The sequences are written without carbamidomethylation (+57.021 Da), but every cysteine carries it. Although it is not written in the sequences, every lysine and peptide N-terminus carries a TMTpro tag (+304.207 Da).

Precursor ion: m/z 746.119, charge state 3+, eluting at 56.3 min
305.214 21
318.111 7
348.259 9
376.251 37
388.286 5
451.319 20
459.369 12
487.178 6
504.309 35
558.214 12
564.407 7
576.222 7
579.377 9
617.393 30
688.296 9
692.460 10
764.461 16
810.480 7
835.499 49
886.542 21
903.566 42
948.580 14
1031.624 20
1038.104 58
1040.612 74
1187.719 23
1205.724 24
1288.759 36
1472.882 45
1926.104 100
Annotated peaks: y1 +K (451.319), y2 +Q (579.377), y5 +PAR (903.566), y6 +Q (1031.624), y8 +GV (1187.719), y9 +T (1288.759), y11 +AL (1472.882), y12²⁺ +F (810.480), b1 +A (376.251), b2 +Q (504.309), b3 +L (617.393), b4 +F (764.461), b5 +A (835.499), b6 +L (948.580), b9 +TGV (1205.724), y5-NH3 (886.542), a1 (348.259), whole tag (305.214)
Proposed peptide: AQLFALTGVQPARQK
ID confidence: high, 99%
Also possible: none close
Formula: C89[13C]14H172N24[15N]4O26 | Monoisotopic mass: 2235.3349 Da | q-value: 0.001 | Protein match: Ubiquitin carboxyl-terminal hydrolase 14 (USP14, P54578) | Residues: 31-45 | Precursor neutral mass: 2235.335 Da

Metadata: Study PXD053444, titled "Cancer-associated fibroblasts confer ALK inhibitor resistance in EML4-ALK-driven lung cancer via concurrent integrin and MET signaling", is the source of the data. The sample is from Homo sapiens. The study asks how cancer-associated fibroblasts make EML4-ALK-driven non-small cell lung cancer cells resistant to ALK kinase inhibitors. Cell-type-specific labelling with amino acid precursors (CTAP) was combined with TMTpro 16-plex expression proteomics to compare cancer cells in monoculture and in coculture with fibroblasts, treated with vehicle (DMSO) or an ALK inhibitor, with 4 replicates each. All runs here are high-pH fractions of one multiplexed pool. Conditions of this sample: run type: fraction series; extract: whole proteome (no phospho-enrichment); tmt channels: vehicle (DMSO) or ALK inhibitor (AL1), monoculture or coculture with fibroblasts, 4 replicates each; fraction: 09. Proteolysis was carried out with trypsin. The peptides were measured on Q Exactive.